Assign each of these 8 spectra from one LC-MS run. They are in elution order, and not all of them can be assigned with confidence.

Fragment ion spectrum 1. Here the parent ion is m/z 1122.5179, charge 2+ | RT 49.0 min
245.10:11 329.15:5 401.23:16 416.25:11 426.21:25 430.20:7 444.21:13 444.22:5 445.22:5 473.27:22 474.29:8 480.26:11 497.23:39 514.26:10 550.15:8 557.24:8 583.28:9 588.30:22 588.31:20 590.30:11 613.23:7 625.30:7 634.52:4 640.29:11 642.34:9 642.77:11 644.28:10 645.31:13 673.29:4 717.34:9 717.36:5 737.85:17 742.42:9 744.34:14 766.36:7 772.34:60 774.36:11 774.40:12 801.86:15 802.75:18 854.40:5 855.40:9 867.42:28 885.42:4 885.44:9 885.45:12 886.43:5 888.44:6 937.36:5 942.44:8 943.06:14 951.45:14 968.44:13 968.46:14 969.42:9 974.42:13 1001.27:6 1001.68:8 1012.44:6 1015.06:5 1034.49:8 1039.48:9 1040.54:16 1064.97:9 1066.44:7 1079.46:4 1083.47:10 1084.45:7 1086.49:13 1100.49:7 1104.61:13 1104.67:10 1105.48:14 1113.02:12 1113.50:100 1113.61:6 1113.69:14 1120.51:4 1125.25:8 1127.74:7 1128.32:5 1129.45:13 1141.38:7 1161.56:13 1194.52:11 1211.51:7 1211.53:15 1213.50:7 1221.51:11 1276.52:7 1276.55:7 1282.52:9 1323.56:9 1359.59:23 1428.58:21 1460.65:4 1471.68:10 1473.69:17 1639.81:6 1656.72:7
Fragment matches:
  416.25 y4
  473.27 y5
  588.30 y6
  717.34 y7
  854.40 y8
  968.44 y9
  1083.47 y10
  1211.53 y11
  1471.68 y13
  444.21 b4
  772.34 b7
  885.44 b8
  1066.44 y10-NH3
  1194.52 y11-NH3
  426.21 b4-H2O
  497.23 b5-H2O
  625.30 b6-H2O
  867.42 b8-H2O
  1113.02 parent-H2O^2+
  1113.50 parent-NH3^2+
  329.15 internal AQE
  855.40 y8 iso1
Best hit: DQVTAQEIFQDNHEDGPTAK isolated at M+1 (confidence 90%)
Monoisotopic mass: 2242.0138 Da

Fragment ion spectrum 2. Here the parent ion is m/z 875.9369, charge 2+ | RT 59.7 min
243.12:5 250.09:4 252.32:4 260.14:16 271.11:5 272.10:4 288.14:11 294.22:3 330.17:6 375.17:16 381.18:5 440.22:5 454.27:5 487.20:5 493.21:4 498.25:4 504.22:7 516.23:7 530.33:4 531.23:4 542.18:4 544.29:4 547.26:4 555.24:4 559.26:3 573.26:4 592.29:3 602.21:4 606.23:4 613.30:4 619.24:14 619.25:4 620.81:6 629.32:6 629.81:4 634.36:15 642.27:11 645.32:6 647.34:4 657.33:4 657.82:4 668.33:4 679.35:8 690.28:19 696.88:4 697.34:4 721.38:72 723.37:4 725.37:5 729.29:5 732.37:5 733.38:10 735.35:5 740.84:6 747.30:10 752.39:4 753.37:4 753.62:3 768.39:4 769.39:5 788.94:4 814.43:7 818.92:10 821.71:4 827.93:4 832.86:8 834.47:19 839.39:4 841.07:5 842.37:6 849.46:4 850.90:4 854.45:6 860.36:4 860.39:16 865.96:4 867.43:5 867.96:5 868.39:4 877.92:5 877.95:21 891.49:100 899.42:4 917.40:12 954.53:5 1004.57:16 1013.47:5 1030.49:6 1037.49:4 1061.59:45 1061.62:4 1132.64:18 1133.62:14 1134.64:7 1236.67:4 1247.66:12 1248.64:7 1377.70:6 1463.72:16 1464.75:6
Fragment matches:
  634.36 y6
  721.38 y7
  834.47 y8
  891.49 y9
  1004.57 y10
  1061.59 y11
  1132.64 y12
  1247.66 y13
  1463.72 y15
  732.37 y15^2+
  288.14 b2
  375.17 b3
  504.22 b4
  619.24 b5
  690.28 b6
  747.30 b7
  860.39 b8
  917.40 b9
  1030.49 b10
  723.37 y15-H2O^2+
  729.29 b7-H2O
  842.37 b8-H2O
  260.14 a2
  867.43 parent-NH3^2+
  330.17 internal LSE
Best hit: C(pam)LSEDAGLGISSTASLR (confidence 99%)
Monoisotopic mass: 1749.8567 Da

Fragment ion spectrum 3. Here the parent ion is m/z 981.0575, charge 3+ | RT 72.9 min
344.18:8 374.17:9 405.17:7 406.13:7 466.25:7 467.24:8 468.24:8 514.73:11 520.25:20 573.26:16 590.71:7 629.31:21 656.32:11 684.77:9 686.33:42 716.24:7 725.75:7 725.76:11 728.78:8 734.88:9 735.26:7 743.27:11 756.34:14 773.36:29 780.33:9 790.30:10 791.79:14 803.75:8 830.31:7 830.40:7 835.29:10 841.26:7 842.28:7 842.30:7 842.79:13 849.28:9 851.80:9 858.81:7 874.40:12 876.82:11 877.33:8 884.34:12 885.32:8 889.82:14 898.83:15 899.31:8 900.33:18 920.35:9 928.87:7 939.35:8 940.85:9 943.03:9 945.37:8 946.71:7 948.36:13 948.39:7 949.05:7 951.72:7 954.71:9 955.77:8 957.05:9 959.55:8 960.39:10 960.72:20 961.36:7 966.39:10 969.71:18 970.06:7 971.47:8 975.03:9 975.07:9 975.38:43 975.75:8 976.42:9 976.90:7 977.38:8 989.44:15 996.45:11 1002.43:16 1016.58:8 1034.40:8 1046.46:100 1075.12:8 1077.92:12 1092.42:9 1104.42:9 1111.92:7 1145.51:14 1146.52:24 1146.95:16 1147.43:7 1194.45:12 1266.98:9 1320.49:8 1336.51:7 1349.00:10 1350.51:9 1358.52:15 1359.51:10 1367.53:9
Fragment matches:
  466.25 y3
  629.31 y4
  686.33 y5
  773.36 y6
  874.40 y7
  989.44 y8
  1046.46 y9
  1145.51 y10
  573.26 y10^2+
  928.87 y16^2+
  1146.95 y20^2+
  520.25 b4
  756.34 y6-NH3
  514.73 y9-H2O^2+
  876.82 y15-NH3^2+
  920.35 y16-NH3^2+
  1266.98 y22-H2O^2+
  1349.00 y23-NH3^2+
  374.17 b3-NH3
  975.07 parent-H2O^3+
  975.38 parent-NH3^3+
Best hit: QVYEEEYGSSLEDDVVGDTSGYYQR with an iron(III) ion in place of three protons (+52.911 Da) (unlocalised) (confidence 40%)

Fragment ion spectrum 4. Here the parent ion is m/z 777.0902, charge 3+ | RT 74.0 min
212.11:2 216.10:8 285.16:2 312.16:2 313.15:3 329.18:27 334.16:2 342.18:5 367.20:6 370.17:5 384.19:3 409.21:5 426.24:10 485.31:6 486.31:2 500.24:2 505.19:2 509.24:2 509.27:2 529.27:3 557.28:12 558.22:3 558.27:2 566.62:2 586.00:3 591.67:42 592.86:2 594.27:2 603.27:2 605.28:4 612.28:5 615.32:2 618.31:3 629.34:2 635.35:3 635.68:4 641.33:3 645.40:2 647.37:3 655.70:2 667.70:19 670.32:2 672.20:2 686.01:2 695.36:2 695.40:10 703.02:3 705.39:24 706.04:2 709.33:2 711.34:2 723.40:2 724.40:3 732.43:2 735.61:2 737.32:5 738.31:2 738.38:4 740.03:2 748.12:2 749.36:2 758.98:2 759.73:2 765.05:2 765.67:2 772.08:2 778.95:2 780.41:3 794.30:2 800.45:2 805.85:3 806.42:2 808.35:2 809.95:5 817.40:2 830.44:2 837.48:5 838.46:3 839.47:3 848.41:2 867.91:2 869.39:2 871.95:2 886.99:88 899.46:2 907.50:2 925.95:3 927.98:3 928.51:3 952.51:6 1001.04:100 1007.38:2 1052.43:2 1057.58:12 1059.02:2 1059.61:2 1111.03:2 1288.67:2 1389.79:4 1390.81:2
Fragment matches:
  485.31 y4
  839.47 y7
  1389.79 y12
  695.40 y12^2+
  809.95 y15^2+
  838.46 y16^2+
  886.99 y17^2+
  952.51 y18^2+
  1001.04 y19^2+
  1057.58 y20^2+
  705.39 y20^3+
  216.10 b2
  329.18 b3
  426.24 b4
  557.28 b5
  711.34 b7
  312.16 b3-NH3
  409.21 b4-NH3
  313.15 internal PGGT
  342.18 internal LPM
Best hit: SQLPMPGGTAPSPLRPWAPQIK (confidence 90%)
Monoisotopic mass: 2328.2413 Da

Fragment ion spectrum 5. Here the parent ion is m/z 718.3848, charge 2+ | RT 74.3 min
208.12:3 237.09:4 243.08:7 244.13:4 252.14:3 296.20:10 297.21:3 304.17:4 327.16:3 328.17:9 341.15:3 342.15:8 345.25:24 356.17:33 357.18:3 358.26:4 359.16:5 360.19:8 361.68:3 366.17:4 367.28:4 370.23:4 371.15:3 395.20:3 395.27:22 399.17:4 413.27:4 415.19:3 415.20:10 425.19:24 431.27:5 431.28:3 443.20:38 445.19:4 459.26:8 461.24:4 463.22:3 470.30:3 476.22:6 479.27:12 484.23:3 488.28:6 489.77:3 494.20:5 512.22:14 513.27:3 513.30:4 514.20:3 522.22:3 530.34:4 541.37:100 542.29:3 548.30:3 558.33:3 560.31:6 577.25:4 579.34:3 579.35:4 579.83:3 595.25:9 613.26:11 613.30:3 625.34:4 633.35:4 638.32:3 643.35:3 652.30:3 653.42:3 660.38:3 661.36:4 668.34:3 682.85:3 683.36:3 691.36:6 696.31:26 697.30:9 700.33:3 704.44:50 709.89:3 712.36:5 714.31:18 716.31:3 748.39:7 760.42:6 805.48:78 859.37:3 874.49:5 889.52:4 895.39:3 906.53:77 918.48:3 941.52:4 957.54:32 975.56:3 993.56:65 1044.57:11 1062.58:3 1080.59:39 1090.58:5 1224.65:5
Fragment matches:
  345.25 y3
  541.37 y5
  704.44 y6
  805.48 y7
  906.53 y8
  993.56 y9
  1080.59 y10
  243.08 b2
  356.17 b3
  443.20 b4
  895.39 b8
  975.56 y9-H2O
  488.28 y9-H2O^2+
  1062.58 y10-H2O
  425.19 b4-H2O
  512.22 b5-H2O
  613.26 b6-H2O
  714.31 b7-H2O
  328.17 a3
  415.20 a4
  296.20 internal PVV
  360.19 internal YPV
  366.17 internal TTY
  395.27 internal PVVV
  459.26 internal YPVV
  463.22 internal TTYP
Best hit: (pyro)-EMLSSTTYPVVVK (confidence 75%)

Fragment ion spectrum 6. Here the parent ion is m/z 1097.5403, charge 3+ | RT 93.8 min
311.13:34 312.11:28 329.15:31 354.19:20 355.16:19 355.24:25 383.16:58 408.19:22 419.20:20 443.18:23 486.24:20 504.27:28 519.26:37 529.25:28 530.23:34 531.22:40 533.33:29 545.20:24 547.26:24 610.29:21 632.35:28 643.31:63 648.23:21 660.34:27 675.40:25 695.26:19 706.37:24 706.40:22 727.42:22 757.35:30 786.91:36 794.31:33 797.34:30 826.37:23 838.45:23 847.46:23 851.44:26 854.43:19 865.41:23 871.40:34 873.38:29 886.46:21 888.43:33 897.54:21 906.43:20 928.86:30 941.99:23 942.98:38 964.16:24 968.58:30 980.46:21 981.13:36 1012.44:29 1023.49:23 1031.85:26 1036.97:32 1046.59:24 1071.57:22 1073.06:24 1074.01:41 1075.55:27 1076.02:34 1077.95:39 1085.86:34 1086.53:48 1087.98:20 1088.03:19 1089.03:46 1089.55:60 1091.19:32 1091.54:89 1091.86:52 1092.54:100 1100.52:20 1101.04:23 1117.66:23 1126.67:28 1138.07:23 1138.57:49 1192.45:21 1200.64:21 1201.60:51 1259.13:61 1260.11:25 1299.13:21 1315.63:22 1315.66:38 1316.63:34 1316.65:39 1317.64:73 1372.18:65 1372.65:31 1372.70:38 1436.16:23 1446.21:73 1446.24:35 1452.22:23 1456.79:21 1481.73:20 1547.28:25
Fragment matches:
  1200.64 y12
  941.99 y18^2+
  1073.06 y20^2+
  1201.60 y22^2+
  1259.13 y23^2+
  1372.70 y25^2+
  1446.21 y26^2+
  1481.73 y27^2+
  329.15 b3
  547.26 b5
  660.34 b6
  865.41 b15^2+
  980.46 b17^2+
  1316.63 b23^2+
  311.13 b3-H2O
  312.11 b3-NH3
  383.16 b4-NH3
  529.25 b5-H2O
  530.23 b5-NH3
  643.31 b6-NH3
  757.35 b7-NH3
  871.40 b8-H2O
  1036.97 b18-H2O^2+
  1436.16 b26-H2O^2+
  519.26 a5
  1091.54 parent-H2O^3+
  1091.86 parent-NH3^3+
Best hit: QAEAFLNN(deam)QEYVLAHTEMPTTLEGAEAAIK (confidence 55%); alternatively QAEAFLNNQ(deam)EYVLAHTEMPTTLEGAEAAIK (confidence 15%); alternatively QAEAFLN(deam)NQEYVLAHTEMPTTLEGAEAAIK (confidence 5%)
Same sequence; the site is what is uncertain.

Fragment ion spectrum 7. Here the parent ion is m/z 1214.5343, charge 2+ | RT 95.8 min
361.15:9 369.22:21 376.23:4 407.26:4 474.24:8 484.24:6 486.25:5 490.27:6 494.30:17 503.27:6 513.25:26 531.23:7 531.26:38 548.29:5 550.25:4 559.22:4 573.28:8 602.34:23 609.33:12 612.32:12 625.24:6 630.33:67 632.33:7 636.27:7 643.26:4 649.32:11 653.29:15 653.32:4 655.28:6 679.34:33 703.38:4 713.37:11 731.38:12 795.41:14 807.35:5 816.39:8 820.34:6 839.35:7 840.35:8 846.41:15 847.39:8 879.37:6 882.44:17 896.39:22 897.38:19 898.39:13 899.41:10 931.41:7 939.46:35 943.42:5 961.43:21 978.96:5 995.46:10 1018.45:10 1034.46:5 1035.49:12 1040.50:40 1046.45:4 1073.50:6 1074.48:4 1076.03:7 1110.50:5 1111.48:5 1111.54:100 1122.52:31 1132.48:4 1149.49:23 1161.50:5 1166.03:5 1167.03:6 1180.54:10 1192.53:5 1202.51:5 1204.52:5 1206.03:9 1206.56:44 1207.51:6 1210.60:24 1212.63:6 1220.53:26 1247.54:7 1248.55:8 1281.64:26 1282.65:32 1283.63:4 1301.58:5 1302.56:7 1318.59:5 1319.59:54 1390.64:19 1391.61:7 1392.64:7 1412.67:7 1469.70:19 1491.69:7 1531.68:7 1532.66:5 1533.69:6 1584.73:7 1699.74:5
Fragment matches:
  653.29 y6
  839.35 y7
  896.39 y8
  995.46 y9
  1180.54 y11
  376.23 b3
  490.27 b4
  653.32 b5
  816.39 b6
  931.41 b7
  1247.54 b10
  1318.59 b11
  1531.68 b13
  636.27 y6-NH3
  879.37 y8-NH3
  1301.58 b11-NH3
  840.35 y7 iso1
  1248.55 b10 iso1
  1319.59 b11 iso1
Best hit: VYINYYDMNAANVGWNNSTFA isolated at M+1 (confidence 40%); alternatively VYINYYDMNAAN(deam)VGWNNSTFA (confidence 35%)
The 1 Da shift has two readings: isotope or deamidation.

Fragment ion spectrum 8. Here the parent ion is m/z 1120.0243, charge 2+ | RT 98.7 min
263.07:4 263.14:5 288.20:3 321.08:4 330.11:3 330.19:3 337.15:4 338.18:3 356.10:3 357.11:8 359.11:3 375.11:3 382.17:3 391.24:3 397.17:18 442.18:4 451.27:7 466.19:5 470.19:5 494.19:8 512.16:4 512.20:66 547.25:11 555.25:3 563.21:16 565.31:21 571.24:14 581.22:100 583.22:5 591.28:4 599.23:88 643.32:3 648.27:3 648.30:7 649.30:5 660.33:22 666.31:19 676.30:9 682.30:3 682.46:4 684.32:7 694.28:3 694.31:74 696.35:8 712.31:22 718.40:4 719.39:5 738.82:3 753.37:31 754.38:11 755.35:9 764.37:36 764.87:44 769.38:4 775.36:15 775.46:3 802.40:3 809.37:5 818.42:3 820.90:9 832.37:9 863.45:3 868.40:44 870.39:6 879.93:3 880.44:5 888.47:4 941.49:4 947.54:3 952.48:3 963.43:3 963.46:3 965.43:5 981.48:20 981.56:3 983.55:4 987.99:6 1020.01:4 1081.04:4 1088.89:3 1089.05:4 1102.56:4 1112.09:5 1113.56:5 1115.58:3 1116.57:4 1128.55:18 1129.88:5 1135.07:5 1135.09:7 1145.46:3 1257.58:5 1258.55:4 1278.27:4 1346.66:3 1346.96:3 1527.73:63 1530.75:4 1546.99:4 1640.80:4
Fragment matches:
  288.20 y2
  451.27 y3
  565.31 y4
  696.35 y5
  753.37 y6
  868.40 y7
  981.48 y8
  1128.55 y9
  1527.73 y13
  764.37 y13^2+
  1640.80 y14
  820.90 y14^2+
  397.17 b4
  512.20 b5
  599.23 b6
  712.31 b7
  809.37 b8
  1258.55 b12
  755.35 y13-H2O^2+
  494.19 b5-H2O
  581.22 b6-H2O
  694.31 b7-H2O
  965.43 b10-H2O
  571.24 a6
  684.32 a7
  547.25 internal PSSQF
  660.33 internal PSSQFL
  764.87 y13^2+ iso1
Best hit: (pyro)-ELGDDSLPSSQFLDGMNYLR (confidence 75%)

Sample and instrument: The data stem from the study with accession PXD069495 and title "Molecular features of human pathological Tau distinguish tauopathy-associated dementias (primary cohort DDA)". Sample species: Homo sapiens. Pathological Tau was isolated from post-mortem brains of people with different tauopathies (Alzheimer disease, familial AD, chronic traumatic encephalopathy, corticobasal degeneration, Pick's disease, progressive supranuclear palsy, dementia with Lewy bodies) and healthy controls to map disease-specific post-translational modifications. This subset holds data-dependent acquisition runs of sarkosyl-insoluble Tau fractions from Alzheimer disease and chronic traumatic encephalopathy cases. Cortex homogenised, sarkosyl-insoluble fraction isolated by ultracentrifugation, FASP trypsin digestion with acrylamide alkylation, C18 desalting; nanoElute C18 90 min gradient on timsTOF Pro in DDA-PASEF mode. Conditions of this sample: material: cerebral cortex; clinical group: Alzheimer disease; extract: sarkosyl-insoluble fraction. The protease here was trypsin. Mass spectrometer used: timsTOF Pro.